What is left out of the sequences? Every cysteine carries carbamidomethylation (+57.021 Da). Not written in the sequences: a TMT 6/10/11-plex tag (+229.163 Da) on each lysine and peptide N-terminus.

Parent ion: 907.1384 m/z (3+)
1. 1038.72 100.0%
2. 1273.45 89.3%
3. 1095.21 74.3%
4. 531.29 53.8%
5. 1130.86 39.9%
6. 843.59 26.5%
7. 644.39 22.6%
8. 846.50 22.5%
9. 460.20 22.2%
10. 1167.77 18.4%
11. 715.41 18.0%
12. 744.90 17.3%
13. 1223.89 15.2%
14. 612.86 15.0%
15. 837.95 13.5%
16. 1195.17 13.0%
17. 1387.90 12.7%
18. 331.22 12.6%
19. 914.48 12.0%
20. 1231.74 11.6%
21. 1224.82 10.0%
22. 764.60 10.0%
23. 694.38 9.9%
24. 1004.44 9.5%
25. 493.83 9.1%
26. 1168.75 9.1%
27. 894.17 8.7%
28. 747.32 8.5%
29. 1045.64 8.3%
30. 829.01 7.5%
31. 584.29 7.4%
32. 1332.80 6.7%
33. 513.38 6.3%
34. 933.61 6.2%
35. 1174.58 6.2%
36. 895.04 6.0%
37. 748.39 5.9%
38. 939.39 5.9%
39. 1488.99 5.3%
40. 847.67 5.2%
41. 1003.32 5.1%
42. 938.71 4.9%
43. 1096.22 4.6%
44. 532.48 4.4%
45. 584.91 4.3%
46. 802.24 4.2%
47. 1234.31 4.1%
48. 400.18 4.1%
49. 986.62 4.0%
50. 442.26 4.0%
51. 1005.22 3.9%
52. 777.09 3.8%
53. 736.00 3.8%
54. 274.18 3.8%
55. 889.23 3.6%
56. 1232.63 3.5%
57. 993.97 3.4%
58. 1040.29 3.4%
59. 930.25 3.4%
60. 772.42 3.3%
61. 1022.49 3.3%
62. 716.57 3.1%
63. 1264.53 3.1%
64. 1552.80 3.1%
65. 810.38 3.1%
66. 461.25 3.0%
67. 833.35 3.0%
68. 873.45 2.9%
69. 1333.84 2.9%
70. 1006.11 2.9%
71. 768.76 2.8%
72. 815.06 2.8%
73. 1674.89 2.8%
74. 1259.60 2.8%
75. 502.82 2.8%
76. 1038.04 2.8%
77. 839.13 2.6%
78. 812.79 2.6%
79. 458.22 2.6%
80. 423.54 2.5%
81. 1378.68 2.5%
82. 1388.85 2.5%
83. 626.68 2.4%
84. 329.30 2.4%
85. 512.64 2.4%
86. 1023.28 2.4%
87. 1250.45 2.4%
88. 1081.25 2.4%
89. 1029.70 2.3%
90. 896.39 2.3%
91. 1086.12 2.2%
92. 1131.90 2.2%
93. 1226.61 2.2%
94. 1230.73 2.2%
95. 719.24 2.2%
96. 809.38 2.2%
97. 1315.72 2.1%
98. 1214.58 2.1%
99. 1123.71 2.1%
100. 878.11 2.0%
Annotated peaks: y2 +VR at 274.18, y3 +G at 331.22, y4 +E at 460.20, y5 +A at 531.29, y6 +I at 644.39, y7 +A at 715.41, y8 +Q at 843.59, y9 +A at 914.48, y10 +M at 1045.64, y11 +E at 1174.58, y12 +G at 1231.74, y13 +T at 1332.80, y15 +GY at 1552.80, y15²⁺ at 777.09, y17²⁺ +AY at 894.17, b1 +V at 329.30, b2 +A at 400.18, b5 +LAY at 747.32, b6 +V at 846.50, b7 +S at 933.61, b8 +A at 1004.44, b9 +Y at 1167.77, b10²⁺ +G at 612.86, b11 +Y at 1387.90, b11²⁺ at 694.38, b12 +T at 1488.99, b12²⁺ at 744.90, b14 +GE at 1674.89, b14²⁺ at 837.95, b18²⁺ at 1038.72, b19²⁺ +I at 1095.21, b20²⁺ +A at 1130.86, b21²⁺ +E at 1195.17, b22²⁺ +G at 1223.89, b23²⁺ +V at 1273.45, y4-H2O at 442.26, b8-H2O at 986.62, b13-H2O²⁺ at 764.60, y4+i at 461.25, y5+i at 532.48, y7+i at 716.57, b6+i at 847.67, b9+i at 1168.75, y12+i at 1232.63, y13+i at 1333.84, b11+i at 1388.85
Match: VALAYVSAYGYTGEMAQAIAEGVR
Match confidence: confident, 99%
PTMs: only the fixed ones | Molecular formula: C119[13C]4H192N29[15N]O37S | Monoisotopic mass: 2718.3890 Da | Precursor error: +1.6 ppm | Matched intensity: 80% | Measured neutral mass: 2718.393 Da | Order not shown by the fragments: L3-Y5

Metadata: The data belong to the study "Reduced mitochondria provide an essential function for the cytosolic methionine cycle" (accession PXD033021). Taxon: Paratrimastix pyriformis. Protease: trypsin. Instrument: Orbitrap Fusion, CID. Fragment tolerance: 0.5 m/z.